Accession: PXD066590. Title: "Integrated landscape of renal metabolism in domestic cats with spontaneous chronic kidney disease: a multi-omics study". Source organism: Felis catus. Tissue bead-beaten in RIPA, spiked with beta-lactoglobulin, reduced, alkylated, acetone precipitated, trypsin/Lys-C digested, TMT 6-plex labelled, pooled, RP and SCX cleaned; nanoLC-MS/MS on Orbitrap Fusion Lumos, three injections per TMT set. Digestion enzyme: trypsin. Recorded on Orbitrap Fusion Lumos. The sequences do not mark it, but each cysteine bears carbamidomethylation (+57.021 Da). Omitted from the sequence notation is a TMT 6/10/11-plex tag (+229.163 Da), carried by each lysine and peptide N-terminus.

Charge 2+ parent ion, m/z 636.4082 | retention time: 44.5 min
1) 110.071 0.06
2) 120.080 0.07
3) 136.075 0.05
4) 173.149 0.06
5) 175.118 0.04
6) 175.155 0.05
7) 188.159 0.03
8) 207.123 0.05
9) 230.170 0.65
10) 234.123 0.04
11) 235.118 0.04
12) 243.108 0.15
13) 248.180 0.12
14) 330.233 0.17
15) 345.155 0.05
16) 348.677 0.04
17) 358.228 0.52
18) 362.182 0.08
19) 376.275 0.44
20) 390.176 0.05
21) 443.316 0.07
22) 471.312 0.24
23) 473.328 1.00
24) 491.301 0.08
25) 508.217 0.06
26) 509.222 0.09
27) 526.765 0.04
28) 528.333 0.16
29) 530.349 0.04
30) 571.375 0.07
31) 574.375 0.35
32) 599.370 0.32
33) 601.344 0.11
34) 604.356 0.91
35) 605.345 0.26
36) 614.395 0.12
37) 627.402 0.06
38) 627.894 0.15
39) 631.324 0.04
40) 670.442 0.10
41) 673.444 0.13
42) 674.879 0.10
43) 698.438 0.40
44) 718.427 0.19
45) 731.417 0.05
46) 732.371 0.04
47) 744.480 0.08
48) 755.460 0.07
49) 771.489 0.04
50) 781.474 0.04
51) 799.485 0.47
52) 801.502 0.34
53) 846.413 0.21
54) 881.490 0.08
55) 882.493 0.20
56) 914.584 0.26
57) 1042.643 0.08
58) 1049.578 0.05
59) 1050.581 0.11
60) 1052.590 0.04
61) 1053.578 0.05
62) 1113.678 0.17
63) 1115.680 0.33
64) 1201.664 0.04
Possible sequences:
  QLGAVTPK, very high
Chemical formula: C52[13C]8H104N12[15N]2O15; Theoretical neutral mass: 1270.8015 Da; Precursor error: +0.3 ppm; Cleavages seen: 7 of 7; Species: Felis catus; Precursor neutral mass: 1270.802 Da
Peak identities:
- y1, 376.275
- y2, 473.328
- y3, 574.375
- y4, 673.444
- y5, 744.480
- y6, 801.502
- y7, 914.584
- b1, 358.228
- b2, 471.312
- b3, 528.333
- b4, 599.370
- b5, 698.438
- b6, 799.485
- b6-H2O, 781.474
- a1, 330.233
- a2, 443.316
- a4, 571.375
- a5, 670.442
- a6, 771.489
- prec-H2O^2, 627.402
- prec-NH3^2, 627.894
- intact tag, 230.170